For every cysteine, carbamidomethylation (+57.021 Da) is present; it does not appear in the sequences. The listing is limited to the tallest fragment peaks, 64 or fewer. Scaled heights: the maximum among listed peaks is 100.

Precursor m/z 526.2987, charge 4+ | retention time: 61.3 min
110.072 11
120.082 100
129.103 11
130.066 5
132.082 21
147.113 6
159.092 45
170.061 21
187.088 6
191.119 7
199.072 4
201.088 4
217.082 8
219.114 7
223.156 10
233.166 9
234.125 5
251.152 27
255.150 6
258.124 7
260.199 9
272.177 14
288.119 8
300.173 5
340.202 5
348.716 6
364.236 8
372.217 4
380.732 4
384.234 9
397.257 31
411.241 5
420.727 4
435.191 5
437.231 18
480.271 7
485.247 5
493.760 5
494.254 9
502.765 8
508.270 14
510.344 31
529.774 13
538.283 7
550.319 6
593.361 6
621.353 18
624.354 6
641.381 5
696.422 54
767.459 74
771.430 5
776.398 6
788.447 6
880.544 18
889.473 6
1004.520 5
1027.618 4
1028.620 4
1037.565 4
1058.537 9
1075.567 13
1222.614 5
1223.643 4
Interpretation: WLKVNFSEAFIAWIHIK, 0.99
Monoisotopic mass: 2101.1513 Da
Matched intensity: 83%
Bonds covered: 12 of 16
Protein's organism: Homo sapiens
Neutral mass: 2101.166 Da
Residues whose order the peaks leave open: W1-L2, K3-N5, S7-E8
What each peak is:
120.082	F immonium
767.459	y6
696.422	y5
159.092	W immonium
397.257	y3
510.344	y4
251.152	internal-IH
880.544	y7
437.231	internal-WIH
508.270	internal-AWIH
272.177	a2
1075.567	b9
529.774	b9-NH3²⁺
110.072	H immonium
129.103	y1-H2O
223.156	internal-IH-CO
260.199	y2
384.234	y6²⁺
1058.537	b9-NH3
494.254	b8-NH3²⁺
217.082	internal-SE
288.119	internal-SEA
502.765	b8²⁺
364.236	internal-IHI
538.283	b9²⁺
258.124	internal-AW
191.119	internal-AF-CO
219.114	internal-AF
147.113	y1
788.447	b6
624.354	b5-NH3
348.716	y5²⁺
550.319	internal-WIHI
1222.614	b10
411.241	b3-NH3
1004.520	b8
300.173	b2
493.760	b8-H2O²⁺
771.430	b6-NH3
435.191	internal-FSEA
340.202	y5-NH3²⁺
641.381	b5
1028.620	y8+i
1027.618	y8
201.088	internal-EA
199.072	internal-SE-H2O

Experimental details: Sample organism: Homo sapiens. Digest: trypsin. How were the ions fragmented? By HCD.